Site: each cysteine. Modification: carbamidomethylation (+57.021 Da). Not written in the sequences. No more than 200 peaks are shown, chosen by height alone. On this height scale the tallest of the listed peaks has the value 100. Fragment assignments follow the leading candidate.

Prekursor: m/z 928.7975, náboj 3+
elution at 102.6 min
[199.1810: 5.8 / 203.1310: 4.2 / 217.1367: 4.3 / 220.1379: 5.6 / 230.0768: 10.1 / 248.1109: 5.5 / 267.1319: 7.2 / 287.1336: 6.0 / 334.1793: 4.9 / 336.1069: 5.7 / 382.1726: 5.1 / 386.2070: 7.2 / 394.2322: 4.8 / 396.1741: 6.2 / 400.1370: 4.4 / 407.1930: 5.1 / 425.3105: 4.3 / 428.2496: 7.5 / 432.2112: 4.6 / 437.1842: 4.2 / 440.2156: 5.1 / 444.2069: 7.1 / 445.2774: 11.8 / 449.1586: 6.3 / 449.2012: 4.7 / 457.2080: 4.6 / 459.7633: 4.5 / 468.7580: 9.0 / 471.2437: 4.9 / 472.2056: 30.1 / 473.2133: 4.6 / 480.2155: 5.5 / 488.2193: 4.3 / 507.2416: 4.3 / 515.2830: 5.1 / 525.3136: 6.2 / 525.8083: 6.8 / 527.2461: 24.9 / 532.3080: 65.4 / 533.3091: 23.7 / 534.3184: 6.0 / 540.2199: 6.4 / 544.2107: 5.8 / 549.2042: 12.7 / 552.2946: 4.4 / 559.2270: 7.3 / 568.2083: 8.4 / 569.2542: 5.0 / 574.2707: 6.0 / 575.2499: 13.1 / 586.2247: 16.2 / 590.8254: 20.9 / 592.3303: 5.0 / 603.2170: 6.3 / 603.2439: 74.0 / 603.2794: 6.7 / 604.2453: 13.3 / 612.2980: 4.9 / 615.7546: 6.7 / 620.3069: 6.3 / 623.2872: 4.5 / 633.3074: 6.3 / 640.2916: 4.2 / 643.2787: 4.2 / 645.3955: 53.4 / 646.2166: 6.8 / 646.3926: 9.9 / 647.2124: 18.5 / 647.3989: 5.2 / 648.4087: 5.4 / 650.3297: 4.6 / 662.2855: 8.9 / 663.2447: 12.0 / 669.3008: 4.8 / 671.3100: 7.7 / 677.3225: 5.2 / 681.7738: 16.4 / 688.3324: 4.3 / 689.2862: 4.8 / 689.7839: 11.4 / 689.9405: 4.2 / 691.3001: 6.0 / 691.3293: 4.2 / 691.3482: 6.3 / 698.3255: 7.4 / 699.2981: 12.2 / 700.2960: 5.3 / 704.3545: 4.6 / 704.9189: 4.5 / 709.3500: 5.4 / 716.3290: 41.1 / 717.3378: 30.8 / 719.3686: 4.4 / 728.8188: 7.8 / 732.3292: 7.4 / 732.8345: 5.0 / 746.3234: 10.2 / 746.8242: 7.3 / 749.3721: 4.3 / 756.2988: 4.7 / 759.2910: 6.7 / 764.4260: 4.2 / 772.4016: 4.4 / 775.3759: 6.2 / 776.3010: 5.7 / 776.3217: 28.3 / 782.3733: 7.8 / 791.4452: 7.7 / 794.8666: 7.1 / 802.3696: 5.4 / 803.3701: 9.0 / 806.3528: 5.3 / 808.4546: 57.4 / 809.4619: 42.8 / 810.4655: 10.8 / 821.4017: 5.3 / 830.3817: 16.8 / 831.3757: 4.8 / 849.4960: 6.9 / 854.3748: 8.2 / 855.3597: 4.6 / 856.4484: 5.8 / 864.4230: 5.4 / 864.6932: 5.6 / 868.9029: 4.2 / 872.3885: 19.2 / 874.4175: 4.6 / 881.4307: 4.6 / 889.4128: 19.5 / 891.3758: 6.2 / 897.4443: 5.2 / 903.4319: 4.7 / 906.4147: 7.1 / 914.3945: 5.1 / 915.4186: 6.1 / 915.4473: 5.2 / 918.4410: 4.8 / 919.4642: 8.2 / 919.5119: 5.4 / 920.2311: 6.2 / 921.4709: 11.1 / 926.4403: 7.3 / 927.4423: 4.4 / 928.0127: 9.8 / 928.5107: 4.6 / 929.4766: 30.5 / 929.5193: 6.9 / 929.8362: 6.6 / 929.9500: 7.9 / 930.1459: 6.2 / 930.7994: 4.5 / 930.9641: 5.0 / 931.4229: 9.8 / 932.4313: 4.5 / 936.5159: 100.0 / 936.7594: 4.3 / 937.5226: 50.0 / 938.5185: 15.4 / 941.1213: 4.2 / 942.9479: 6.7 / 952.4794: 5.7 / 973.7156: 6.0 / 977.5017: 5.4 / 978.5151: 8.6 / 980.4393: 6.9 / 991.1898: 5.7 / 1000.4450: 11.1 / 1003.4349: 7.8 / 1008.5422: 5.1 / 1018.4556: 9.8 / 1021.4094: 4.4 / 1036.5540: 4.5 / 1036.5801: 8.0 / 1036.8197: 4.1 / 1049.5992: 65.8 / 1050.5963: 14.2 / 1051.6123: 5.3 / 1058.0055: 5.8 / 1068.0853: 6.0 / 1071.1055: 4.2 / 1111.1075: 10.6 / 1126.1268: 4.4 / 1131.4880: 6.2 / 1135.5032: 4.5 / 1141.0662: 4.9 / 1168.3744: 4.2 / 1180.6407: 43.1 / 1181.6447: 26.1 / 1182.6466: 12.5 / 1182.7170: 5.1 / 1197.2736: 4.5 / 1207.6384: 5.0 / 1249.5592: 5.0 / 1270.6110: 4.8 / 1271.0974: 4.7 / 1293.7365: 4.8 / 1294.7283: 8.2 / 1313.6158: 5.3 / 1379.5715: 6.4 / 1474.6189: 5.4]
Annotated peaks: y4 at 445.2774; y5 +S at 532.3080; y6 +L at 645.3955; y7 +Y at 808.4546; y8 +Q at 936.5159; y8^2 at 468.7580; y9 +I at 1049.5992; y9^2 at 525.3136; y10 +M at 1180.6407; y10^2 at 590.8254; y11 +L at 1293.7365; b4 at 472.2056; b5 +M at 603.2439; b6 +I at 716.3290; b7 +N at 830.3817; b8 +T at 931.4229; b9 +S at 1018.4556; y4-17 at 428.2496; y5-17 at 515.2830; y8-18^2 at 459.7633; b5-17 at 586.2247; b6-18 at 698.3255; b6-17 at 699.2981; b8-17 at 914.3945; b9-18 at 1000.4450; b10-18 at 1131.4880; b13-17 at 1474.6189; a4 at 444.2069; a5 at 575.2499; a6 at 688.3324; int(ND) at 230.0768; int(SQA) at 287.1336; int(SQAV) at 386.2070; int(LENM) at 488.2193; b4 13C at 473.2133; y5 13C at 533.3091; b5 13C at 604.2453; b6-17 13C at 700.2960; b6 13C at 717.3378; y7 13C at 809.4619; y7 13C2 at 810.4655; b8 13C at 932.4313; y8 13C at 937.5226; y8 13C2 at 938.5185; y9 13C at 1050.5963; y10 13C at 1181.6447; y10 13C2 at 1182.6466
First choice: DLENMINTSMNDLLMIQYLSQAVK
How sure: high
PTMs: none
Calculated monoisotopic mass: 2783.3544 Da
Precursor mass error: +5.8 ppm
Explained intensity: 50%
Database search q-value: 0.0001
Residues the ladder does not order: D1-N4, M10-L13, Q21-K24

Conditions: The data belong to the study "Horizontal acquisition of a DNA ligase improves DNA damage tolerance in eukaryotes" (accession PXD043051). Species: Adineta vaga. Conditions of this sample: material: whole animal soluble protein extract. The protease here was trypsin. The mass spectrometer used for acquisition was timsTOF Pro.